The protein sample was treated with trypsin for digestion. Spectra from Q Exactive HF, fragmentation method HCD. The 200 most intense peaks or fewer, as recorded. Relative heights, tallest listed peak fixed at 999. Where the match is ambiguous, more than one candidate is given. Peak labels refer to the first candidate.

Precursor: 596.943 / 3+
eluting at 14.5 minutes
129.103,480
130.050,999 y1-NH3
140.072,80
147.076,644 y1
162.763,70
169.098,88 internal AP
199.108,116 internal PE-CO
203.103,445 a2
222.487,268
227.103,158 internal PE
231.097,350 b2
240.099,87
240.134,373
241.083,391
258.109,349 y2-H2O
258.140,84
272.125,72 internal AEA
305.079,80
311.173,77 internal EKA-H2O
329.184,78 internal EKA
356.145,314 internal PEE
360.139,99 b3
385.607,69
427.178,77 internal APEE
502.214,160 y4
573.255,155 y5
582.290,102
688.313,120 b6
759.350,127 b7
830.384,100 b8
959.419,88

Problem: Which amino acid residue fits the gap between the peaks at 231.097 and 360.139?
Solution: Gap of 129.042 observed, consistent with residue mass 129.043 for glutamate (E).

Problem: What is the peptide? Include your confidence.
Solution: TEEKAEAAEEKAPEEQ
Certainty: firm, 99%
Alternative assignments: none close

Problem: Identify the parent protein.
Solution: 14-3-3 domain-containing protein (SMACR_04577, A0A8S9A2I6), residues 232 to 247.

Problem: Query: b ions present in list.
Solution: b2, b3, b6, b7 and b8.

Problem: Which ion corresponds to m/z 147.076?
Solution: That peak, m/z 147.076, is y1: the last residue (Q), charge 1+.